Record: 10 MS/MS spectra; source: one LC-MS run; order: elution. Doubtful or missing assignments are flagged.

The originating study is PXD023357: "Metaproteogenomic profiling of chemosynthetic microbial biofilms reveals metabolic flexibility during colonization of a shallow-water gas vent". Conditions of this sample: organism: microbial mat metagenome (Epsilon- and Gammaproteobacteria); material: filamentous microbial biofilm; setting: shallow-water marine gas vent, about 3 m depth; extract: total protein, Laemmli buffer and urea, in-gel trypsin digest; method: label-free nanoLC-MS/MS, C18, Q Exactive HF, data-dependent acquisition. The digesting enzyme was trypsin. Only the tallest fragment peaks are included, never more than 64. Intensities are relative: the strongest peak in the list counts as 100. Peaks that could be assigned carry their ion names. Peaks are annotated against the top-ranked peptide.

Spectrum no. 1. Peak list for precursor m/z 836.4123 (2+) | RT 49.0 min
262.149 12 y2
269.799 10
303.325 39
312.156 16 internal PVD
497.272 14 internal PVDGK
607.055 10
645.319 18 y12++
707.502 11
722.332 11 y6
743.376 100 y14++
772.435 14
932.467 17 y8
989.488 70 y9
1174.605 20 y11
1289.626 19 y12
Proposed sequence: GEPVDGKGPIETTESR (probable)
Precursor error: -0.7 ppm
Precursor neutral mass: 1670.810 Da

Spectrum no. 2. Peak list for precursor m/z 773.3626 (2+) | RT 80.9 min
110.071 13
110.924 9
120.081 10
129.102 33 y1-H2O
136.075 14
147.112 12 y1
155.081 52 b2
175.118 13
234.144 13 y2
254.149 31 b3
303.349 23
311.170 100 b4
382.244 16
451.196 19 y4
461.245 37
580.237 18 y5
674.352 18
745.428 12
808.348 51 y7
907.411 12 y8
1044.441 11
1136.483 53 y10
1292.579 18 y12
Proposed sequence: [Delta:H(2)C(2)]-AGVGVDNVDIEGC[Carbamidomethyl]SK (probable)
Precursor error: -2.2 ppm
Precursor neutral mass: 1544.711 Da

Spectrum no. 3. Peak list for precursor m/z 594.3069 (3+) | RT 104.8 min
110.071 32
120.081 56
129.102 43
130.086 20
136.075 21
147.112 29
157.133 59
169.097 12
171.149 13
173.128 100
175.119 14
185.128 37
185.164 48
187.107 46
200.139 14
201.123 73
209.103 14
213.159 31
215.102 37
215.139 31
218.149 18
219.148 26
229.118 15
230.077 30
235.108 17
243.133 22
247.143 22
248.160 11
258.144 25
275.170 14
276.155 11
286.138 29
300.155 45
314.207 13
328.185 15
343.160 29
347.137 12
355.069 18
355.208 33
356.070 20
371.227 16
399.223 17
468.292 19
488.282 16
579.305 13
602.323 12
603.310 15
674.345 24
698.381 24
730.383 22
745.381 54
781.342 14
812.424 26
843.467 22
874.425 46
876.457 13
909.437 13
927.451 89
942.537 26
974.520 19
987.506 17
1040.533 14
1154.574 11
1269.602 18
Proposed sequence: none found
Precursor neutral mass: 1779.899 Da

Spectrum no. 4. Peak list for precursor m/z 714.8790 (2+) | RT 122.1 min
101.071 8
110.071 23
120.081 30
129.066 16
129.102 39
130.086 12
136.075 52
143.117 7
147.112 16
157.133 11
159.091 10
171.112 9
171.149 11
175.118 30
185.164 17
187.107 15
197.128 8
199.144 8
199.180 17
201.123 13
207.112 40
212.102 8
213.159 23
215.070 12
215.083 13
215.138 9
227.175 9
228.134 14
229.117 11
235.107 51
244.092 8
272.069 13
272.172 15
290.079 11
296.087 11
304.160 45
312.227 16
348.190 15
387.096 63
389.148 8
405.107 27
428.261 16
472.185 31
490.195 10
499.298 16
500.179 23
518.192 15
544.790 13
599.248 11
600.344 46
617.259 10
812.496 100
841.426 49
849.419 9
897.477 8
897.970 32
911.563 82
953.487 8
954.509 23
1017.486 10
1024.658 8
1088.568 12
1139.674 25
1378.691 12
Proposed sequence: no reliable match
Precursor neutral mass: 1427.743 Da

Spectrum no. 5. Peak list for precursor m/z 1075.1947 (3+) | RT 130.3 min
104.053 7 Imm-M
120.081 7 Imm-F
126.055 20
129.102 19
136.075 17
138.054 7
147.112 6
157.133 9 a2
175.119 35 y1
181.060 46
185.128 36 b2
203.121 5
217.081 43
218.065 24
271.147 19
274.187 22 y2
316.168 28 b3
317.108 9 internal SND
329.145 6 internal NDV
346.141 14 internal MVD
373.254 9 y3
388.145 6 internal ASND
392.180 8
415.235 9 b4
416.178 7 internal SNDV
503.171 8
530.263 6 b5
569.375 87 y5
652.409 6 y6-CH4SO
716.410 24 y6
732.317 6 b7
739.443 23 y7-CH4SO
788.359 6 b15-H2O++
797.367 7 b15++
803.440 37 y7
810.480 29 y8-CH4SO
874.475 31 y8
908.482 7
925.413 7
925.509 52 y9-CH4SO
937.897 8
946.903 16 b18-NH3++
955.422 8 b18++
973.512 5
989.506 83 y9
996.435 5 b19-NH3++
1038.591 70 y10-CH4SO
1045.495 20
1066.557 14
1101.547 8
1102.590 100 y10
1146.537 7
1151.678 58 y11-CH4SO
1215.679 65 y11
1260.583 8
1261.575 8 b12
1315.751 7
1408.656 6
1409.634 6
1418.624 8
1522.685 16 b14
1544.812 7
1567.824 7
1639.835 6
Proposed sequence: LAMVDSDKGT[Formyl]TNFNASNDVIIDASM[Oxidation]PVVVR (unlikely) / LAMVDSDKGTT[Formyl]NFNASNDVIIDASM[Oxidation]PVVVR (unlikely) / LAMVDS[Formyl]DKGTTNFNASNDVIIDASM[Oxidation]PVVVR (unlikely)
Localization is not certain.
Precursor neutral mass: 3222.562 Da

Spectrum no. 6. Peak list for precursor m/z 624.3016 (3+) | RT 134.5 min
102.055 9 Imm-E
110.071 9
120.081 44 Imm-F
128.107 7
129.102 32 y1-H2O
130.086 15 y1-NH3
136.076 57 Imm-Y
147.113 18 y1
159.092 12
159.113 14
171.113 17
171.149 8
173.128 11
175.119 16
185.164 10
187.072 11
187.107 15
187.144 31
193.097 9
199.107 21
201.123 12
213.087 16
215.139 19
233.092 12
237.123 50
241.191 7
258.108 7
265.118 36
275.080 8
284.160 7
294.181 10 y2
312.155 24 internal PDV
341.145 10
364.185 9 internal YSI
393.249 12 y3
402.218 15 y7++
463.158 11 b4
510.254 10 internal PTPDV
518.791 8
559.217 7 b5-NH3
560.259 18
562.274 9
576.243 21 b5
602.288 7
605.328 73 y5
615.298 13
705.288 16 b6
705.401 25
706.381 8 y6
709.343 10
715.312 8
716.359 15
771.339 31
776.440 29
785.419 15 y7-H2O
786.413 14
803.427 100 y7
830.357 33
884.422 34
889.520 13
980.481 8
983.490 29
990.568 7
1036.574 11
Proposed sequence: TSC[Carbamidomethyl]NIEYSIPTPDVFK (confident)
Precursor error: +0.6 ppm
Precursor neutral mass: 1869.883 Da

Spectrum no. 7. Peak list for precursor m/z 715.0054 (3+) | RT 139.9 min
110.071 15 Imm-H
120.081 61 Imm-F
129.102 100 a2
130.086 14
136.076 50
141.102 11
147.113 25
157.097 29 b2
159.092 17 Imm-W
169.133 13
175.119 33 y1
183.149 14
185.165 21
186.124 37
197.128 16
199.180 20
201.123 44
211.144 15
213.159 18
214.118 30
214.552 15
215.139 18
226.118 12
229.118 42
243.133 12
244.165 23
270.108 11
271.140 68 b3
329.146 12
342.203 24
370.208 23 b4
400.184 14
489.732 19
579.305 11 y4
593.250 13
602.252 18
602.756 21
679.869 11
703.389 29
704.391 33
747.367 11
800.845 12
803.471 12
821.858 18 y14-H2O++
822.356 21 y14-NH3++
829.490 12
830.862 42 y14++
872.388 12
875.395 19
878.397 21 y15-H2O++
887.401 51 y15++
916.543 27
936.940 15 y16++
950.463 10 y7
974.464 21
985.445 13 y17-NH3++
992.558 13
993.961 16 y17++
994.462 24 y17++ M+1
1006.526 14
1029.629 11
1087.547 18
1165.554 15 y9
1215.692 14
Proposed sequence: GVNVIGVSVDSQFSHFAWR + a calcium ion in place of two protons (+37.947 Da) (site open) (possible)
Precursor neutral mass: 2141.994 Da

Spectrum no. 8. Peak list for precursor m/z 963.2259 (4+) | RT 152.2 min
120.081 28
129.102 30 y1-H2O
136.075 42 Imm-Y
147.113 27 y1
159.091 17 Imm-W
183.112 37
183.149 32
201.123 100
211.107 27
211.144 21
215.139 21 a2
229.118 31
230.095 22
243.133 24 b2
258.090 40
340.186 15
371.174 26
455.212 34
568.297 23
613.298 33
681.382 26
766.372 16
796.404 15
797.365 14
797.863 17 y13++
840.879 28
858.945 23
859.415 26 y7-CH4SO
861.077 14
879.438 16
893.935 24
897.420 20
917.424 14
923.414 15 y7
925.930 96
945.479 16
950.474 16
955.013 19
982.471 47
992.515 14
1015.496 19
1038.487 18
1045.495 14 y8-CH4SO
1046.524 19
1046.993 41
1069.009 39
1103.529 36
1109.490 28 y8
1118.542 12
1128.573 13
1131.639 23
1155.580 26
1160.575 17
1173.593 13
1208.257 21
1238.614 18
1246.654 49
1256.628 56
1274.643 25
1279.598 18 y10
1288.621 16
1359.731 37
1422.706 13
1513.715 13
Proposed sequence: ELGPTYIHLYTPC[Carbamidomethyl]ILEIGLAAN[Deamidated]EGLWEM[Oxidation]KEQDK picked at isotope +1 (possible) / ELGPTYIHLYTPC[Carbamidomethyl]ILEIGLAANEGLWEM[Oxidation]KEQDK picked at isotope +2 (unlikely)
Either deamidation, or the instrument picked a heavier isotope.
Precursor neutral mass: 3848.874 Da (M+1 peak)

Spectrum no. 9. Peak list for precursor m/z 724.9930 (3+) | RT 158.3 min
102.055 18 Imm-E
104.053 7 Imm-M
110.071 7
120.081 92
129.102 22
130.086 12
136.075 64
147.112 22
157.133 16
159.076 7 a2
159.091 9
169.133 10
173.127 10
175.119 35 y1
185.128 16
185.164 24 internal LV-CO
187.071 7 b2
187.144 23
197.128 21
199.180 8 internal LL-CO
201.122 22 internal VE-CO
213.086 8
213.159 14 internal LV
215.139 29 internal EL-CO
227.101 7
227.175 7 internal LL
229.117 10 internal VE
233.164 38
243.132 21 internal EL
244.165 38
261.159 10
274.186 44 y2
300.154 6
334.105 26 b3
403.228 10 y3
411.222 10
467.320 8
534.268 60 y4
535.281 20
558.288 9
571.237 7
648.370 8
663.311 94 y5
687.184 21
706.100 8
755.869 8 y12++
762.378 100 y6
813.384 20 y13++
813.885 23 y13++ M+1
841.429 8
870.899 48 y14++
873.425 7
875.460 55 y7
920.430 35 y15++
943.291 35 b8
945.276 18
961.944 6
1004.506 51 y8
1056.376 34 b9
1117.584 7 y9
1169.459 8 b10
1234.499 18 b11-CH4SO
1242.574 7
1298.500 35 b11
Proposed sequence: ADM[Oxidation]VDDEELLELVEMEVR, carrying a sodium ion in place of a proton (+21.982 Da) at an undetermined site (probable)
Precursor neutral mass: 2171.957 Da

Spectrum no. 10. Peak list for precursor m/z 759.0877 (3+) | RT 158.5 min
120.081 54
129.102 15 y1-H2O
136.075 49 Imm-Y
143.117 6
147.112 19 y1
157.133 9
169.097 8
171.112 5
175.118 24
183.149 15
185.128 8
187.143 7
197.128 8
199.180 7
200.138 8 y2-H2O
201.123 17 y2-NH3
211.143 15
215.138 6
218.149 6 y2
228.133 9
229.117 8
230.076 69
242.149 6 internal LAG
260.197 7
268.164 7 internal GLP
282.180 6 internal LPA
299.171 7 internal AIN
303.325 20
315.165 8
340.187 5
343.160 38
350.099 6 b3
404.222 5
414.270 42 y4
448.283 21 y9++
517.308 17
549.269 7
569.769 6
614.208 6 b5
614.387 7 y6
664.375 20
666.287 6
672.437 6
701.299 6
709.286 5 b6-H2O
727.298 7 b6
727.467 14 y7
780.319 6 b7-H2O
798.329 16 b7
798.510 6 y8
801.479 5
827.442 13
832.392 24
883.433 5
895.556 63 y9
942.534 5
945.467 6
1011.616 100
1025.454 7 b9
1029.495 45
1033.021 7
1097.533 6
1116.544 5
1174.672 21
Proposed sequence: SDM[Oxidation]YTIAINLAGLPALSLPVAK picked at isotope +1 (confident)
Precursor neutral mass: 2274.241 Da (M+1 peak)